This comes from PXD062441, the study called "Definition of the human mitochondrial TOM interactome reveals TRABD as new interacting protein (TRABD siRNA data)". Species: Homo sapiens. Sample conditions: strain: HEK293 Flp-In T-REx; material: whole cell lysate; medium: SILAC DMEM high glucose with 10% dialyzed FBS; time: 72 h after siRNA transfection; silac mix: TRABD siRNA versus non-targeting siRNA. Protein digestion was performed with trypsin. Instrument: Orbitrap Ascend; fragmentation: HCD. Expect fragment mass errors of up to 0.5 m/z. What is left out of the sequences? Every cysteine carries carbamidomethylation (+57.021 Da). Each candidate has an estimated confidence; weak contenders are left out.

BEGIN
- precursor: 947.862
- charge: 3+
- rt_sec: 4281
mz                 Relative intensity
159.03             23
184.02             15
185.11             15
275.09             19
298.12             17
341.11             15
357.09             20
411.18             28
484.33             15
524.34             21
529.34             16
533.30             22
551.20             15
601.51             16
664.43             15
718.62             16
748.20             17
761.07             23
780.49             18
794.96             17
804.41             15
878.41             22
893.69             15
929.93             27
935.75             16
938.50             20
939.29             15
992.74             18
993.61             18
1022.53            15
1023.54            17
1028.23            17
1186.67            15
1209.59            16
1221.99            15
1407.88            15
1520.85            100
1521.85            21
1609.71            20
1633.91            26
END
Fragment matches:
185.11,y1
298.12,y2
411.18,y3
1209.59,y10
1520.85,y13
761.07,y13(2+)
1633.91,y14
1022.53,y18(2+)
1186.67,y22(2+)
357.09,b3
878.41,b9-NH3
938.50,b18-H2O(2+)
1521.85,y13 iso1
Assignment: VQELGLSAPLTVLPTITCGHTIEILR(+10)
Posterior probability: 0.90
Chemical formula: C120[13C]6H215N29[15N]4O38S
Monoisotopic mass: 2840.5709 Da
Share of listed intensity explained: 42%
Cleavages seen: 9 of 25
From protein: Cystathionine beta-synthase (CBS, P35520)
Organism: Homo sapiens